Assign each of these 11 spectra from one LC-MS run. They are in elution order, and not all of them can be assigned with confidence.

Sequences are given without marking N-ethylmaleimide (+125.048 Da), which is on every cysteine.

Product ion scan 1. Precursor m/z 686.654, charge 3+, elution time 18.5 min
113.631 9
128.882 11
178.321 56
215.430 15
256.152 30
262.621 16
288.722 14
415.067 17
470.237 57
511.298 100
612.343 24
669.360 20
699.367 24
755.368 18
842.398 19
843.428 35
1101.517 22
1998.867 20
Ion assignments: 511.298 -> y5; 256.152 -> y5²⁺; 612.343 -> y6; 699.367 -> y7; 843.428 -> y9; 1101.517 -> y13; 470.237 -> b4; 755.368 -> b7; 842.398 -> b8
Best hit: RSPEPSTSN(deam)GGGSGSSTPAPAR
Posterior probability: 90%

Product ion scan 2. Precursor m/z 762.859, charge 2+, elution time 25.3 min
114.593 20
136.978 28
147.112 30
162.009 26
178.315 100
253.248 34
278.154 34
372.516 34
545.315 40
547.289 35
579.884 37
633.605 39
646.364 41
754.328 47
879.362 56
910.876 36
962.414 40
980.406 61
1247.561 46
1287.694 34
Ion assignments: 147.112 -> y1; 278.154 -> y2; 545.315 -> y5; 646.364 -> y6; 879.362 -> b7; 980.406 -> b8; 1247.561 -> b11; 962.414 -> b8-H2O
Best hit: RQYSNN(deam)DTPVAMK
Posterior probability: 30%
Alternatives: RQ(deam)YSNNDTPVAMK [30%]; RQYSN(deam)NDTPVAMK [25%]
The doubt is over which residue is modified.

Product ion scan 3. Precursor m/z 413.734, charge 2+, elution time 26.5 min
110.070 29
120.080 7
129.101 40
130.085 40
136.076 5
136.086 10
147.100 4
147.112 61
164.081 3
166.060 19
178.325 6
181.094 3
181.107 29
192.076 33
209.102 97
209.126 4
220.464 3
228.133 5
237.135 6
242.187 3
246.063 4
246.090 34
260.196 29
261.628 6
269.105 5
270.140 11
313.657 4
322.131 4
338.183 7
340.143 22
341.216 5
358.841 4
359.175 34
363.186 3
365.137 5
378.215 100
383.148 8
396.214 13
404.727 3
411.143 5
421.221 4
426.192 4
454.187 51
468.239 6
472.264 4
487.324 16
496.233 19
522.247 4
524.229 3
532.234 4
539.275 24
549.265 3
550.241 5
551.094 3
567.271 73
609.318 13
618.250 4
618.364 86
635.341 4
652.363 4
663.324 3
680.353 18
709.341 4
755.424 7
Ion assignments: 147.112 -> y1; 260.196 -> y2; 487.324 -> y4; 618.364 -> y5; 755.424 -> y6; 378.215 -> y6²⁺; 209.102 -> b2; 340.143 -> b3; 454.187 -> b4; 567.271 -> b5; 680.353 -> b6; 129.101 -> y1-H2O; 130.085 -> y1-NH3; 242.187 -> y2-H2O; 322.131 -> b3-H2O; 549.265 -> b5-H2O; 550.241 -> b5-NH3; 663.324 -> b6-NH3; 181.107 -> a2; 426.192 -> a4; 539.275 -> a5; 652.363 -> a6; 404.727 -> precursor-H2O²⁺; 228.133 -> int(NI); 246.090 -> int(MN); 269.105 -> int(HM); 341.216 -> int(NIL); 359.175 -> int(MNI); 383.148 -> int(HMN); 496.233 -> int(HMNI); 110.070 -> H immonium
Best hit: AHMNILK
Posterior probability: 99%
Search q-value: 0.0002
Peptide ends: one end was not made by the enzyme

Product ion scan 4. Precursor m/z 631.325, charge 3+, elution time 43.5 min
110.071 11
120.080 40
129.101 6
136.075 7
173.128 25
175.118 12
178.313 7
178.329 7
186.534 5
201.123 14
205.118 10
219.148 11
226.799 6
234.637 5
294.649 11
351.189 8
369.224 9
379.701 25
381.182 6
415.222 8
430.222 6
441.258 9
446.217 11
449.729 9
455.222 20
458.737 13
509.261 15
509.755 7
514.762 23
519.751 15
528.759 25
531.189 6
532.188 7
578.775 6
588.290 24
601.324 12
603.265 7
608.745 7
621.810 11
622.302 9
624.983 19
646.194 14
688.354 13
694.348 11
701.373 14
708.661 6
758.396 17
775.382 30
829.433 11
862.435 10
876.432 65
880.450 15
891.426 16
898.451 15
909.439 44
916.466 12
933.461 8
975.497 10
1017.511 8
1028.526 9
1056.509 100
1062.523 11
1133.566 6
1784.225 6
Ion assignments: 601.324 -> y5; 688.354 -> y6; 775.382 -> y7; 876.432 -> y8; 975.497 -> y9; 1062.523 -> y10; 1133.566 -> y11; 441.258 -> b5; 588.290 -> b6; 294.649 -> b6²⁺; 701.373 -> b7; 351.189 -> b7²⁺; 758.396 -> b8; 379.701 -> b8²⁺; 829.433 -> b9; 415.222 -> b9²⁺; 916.466 -> b10; 458.737 -> b10²⁺; 694.348 -> b15²⁺; 129.101 -> y1-H2O; 898.451 -> b10-H2O; 449.729 -> b10-H2O²⁺; 624.983 -> precursor-H2O³⁺
Best hit: RAGVGM(ox)IGASVTSSPELDK via the M+1 peak
Posterior probability: 99%
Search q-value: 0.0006

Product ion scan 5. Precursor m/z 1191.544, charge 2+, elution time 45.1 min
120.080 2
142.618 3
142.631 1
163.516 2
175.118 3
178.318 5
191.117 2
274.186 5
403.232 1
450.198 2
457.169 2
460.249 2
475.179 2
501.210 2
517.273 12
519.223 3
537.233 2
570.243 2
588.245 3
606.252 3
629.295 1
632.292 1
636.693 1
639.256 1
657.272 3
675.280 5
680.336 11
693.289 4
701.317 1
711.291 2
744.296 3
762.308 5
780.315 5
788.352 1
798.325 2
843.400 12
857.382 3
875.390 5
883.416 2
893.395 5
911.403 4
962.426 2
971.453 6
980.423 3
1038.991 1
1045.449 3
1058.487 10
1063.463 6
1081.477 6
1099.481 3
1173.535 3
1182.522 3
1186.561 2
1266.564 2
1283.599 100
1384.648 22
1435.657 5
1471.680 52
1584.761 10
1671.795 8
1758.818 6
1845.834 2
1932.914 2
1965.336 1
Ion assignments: 175.118 -> y1; 274.186 -> y2; 403.232 -> y3; 460.249 -> y4; 517.273 -> y5; 680.336 -> y6; 843.400 -> y7; 971.453 -> y8; 1058.487 -> y9; 1186.561 -> y10; 1283.599 -> y11; 1384.648 -> y12; 1471.680 -> y13; 1584.761 -> y14; 1671.795 -> y15; 1758.818 -> y16; 1845.834 -> y17; 1932.914 -> y18; 1038.991 -> y20²⁺; 450.198 -> b5; 537.233 -> b6; 711.291 -> b8; 798.325 -> b9; 911.403 -> b10; 1099.481 -> b12; 1266.564 -> y11-NH3; 519.223 -> b6-H2O; 606.252 -> b7-H2O; 693.289 -> b8-H2O; 780.315 -> b9-H2O; 893.395 -> b10-H2O; 980.423 -> b11-H2O; 1081.477 -> b12-H2O; 191.117 -> a2; 883.416 -> a10; 1182.522 -> precursor-H2O²⁺; 120.080 -> F immonium
Best hit: FASGSSSSSISTPQSQYYGGEVR
Posterior probability: 99%
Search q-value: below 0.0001
Peptide ends: one end was not made by the enzyme

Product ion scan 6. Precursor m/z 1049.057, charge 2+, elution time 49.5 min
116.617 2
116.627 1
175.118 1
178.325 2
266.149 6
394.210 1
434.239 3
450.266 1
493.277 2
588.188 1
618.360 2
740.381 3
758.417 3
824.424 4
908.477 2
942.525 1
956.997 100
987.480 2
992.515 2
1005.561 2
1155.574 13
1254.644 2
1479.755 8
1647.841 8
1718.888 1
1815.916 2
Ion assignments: 175.118 -> y1; 987.480 -> y11; 1155.574 -> y13; 1254.644 -> y14; 1479.755 -> y17; 740.381 -> y17²⁺; 1647.841 -> y19; 824.424 -> y19²⁺; 1718.888 -> y20; 1815.916 -> y21; 908.477 -> y21²⁺; 956.997 -> y22²⁺; 992.515 -> y23²⁺; 450.266 -> b5; 618.360 -> b7; 266.149 -> int(APP); 394.210 -> int(PAPGA); 434.239 -> int(PPAPA); 493.277 -> int(PAPGAV)
Best hit: IAPPAPAPGAVPAPAGSSSSAAPR
Posterior probability: 90%
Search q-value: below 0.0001
Source protein: 3-methyl-2-oxobutanoate hydroxymethyltransferase (FGENESH: predicted gene_1.69, A0A0K3C5U5)
Protein's organism: Rhodotorula toruloides
Peptide ends: one end was not made by the enzyme

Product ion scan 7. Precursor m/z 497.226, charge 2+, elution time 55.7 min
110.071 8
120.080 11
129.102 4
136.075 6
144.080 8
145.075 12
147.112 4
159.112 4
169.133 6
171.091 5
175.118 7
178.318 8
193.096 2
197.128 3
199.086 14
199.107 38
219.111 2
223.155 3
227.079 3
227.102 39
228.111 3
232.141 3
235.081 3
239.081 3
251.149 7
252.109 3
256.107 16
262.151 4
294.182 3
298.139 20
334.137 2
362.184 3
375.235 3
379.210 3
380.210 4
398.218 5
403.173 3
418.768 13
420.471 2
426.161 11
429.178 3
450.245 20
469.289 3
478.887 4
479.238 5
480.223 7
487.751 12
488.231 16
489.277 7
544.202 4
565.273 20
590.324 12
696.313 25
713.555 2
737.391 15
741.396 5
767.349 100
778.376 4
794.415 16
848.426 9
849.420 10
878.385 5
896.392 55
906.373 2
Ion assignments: 175.118 -> y1; 232.141 -> y2; 379.210 -> y3; 450.245 -> y4; 565.273 -> y5; 696.313 -> y6; 767.349 -> y7; 896.392 -> y8; 227.102 -> b2; 298.139 -> b3; 429.178 -> b4; 544.202 -> b5; 362.184 -> y3-NH3; 878.385 -> y8-H2O; 199.107 -> a2; 219.111 -> int(AF); 334.137 -> int(DAF); 120.080 -> F immonium
Best hit: PEAMDAFGR
Posterior probability: 99%
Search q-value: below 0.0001
Peptide ends: one end was not made by the enzyme

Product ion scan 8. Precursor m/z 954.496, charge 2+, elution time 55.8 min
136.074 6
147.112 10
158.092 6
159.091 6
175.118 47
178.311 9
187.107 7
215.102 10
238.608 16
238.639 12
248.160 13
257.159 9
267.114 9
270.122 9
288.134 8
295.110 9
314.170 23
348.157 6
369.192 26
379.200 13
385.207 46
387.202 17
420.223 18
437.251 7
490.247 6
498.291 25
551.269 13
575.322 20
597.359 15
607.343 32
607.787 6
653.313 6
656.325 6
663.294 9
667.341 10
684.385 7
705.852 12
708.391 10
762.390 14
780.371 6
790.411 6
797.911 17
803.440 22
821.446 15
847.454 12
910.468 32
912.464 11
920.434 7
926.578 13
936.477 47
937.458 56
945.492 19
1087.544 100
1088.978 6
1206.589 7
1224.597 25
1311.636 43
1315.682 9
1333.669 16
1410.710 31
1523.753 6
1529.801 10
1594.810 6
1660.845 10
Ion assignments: 147.112 -> y1; 248.160 -> y2; 379.200 -> y3; 575.322 -> y5; 1087.544 -> y10; 1224.597 -> y11; 1311.636 -> y12; 656.325 -> y12²⁺; 1410.710 -> y13; 705.852 -> y13²⁺; 762.390 -> y14²⁺; 1594.810 -> y15; 797.911 -> y15²⁺; 847.454 -> y16²⁺; 215.102 -> b2; 314.170 -> b3; 385.207 -> b4; 498.291 -> b5; 597.359 -> b6; 684.385 -> b7; 821.446 -> b8; 1333.669 -> b13; 667.341 -> b13²⁺; 1529.801 -> b15; 1660.845 -> b16; 1206.589 -> y11-H2O; 803.440 -> b8-H2O; 1315.682 -> b13-H2O; 187.107 -> a2; 945.492 -> precursor-H2O²⁺; 437.251 -> int(IVSH)
Best hit: DVVAIVSHPEGQTPVMTK
Posterior probability: 99%
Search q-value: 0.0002
Peptide ends: one end was not made by the enzyme

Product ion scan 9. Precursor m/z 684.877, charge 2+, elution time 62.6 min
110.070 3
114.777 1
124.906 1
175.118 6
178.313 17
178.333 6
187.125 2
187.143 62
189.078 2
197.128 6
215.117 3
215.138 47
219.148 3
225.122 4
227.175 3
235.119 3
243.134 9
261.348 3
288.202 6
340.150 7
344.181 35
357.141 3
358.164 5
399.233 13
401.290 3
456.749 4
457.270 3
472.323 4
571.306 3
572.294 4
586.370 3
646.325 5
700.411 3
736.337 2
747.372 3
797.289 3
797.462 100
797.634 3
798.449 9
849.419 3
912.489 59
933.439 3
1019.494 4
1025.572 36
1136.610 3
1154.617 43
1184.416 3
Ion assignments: 175.118 -> y1; 288.202 -> y2; 401.290 -> y3; 472.323 -> y4; 586.370 -> y5; 700.411 -> y6; 797.462 -> y7; 399.233 -> y7²⁺; 912.489 -> y8; 456.749 -> y8²⁺; 1025.572 -> y9; 1154.617 -> y10; 215.138 -> b2; 344.181 -> b3; 457.270 -> b4; 572.294 -> b5; 1136.610 -> y10-H2O; 197.128 -> b2-H2O; 187.143 -> a2; 225.122 -> int(LE-H2O); 227.175 -> int(II); 243.134 -> int(LE); 340.150 -> int(EIN(deam)-H2O); 358.164 -> int(EIN(deam))
Best hit: TLEIN(deam)PNNAIIR
Posterior probability: 99%
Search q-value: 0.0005

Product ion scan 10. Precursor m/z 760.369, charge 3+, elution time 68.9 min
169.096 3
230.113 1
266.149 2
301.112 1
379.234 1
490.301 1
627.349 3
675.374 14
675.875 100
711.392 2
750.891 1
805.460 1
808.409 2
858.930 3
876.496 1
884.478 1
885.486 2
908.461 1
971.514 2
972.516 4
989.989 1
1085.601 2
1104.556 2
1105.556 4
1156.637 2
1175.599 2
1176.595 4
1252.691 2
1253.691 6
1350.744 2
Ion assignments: 808.409 -> y15²⁺; 858.930 -> y16²⁺; 908.461 -> y17²⁺; 989.989 -> y18²⁺; 301.112 -> b3
Best hit: NGEYVTGGVDEAYLSHIEGLR
Posterior probability: 60%

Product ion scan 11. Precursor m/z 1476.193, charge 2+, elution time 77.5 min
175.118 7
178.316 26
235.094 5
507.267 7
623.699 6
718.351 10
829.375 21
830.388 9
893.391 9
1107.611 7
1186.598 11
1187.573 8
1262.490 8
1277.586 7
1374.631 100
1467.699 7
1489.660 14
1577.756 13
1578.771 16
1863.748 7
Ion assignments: 175.118 -> y1; 507.267 -> y4; 1277.586 -> y11; 1374.631 -> y12; 1489.660 -> y13; 829.375 -> b9; 1186.598 -> b12; 1577.756 -> b15; 1467.699 -> precursor-NH3²⁺; 1578.771 -> b15 iso1
Best hit: SAGAAQSQQPLFYLDPPSAEQEEANFR
Posterior probability: 90%
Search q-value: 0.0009
Peptide ends: one end was not made by the enzyme

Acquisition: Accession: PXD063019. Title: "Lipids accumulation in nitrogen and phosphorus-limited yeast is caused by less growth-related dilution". Species in the dataset: Yarrowia lipolytica and Rhodotorula toruloides. Recorded for this sample: strain: IFO0880; material: cells; method: label-free data-dependent acquisition, Orbitrap Fusion Lumos. Proteins were proteolysed with trypsin. Ions fragmented via HCD.